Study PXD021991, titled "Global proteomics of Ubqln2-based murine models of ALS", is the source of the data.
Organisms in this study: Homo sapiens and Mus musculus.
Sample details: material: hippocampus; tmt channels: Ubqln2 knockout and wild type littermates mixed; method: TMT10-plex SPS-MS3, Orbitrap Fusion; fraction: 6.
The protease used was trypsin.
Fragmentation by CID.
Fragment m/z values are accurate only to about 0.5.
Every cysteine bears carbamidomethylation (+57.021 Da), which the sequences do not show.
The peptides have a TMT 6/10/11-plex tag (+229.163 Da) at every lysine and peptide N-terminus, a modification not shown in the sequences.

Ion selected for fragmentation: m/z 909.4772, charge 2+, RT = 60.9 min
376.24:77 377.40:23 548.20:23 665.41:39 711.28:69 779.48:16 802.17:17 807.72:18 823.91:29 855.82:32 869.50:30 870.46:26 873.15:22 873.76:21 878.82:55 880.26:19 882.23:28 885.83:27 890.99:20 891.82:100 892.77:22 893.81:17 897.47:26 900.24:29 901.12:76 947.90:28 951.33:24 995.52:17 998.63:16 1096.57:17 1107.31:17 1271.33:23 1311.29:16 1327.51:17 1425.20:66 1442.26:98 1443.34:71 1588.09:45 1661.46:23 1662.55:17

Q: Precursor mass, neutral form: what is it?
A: Applying (m/z − 1.00728) × 2 yields 1816.940 Da.

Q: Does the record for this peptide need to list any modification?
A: None.

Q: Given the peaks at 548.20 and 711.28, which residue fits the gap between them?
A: The step is 163.08; tyrosine (Y) has residue mass 163.06 and matches it.

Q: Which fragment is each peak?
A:
mz,ion
376.24,y1
377.40,y1 isotope
548.20,y3
665.41,b4
711.28,y4
779.48,b6
900.24,p-H2O++
1096.57,y8
1107.31,b9
1327.51,b11

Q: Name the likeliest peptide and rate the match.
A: YNGTGGQSIYGDK (99%)

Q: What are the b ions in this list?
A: b4, b6, b9 and b11.

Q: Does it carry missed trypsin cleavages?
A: No site was missed.

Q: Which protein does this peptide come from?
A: E3 SUMO-protein ligase RanBP2 (Ranbp2, Q9ERU9, Mus musculus), residues 2959 to 2971.

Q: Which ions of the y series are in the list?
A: y1, y3, y4 and y8.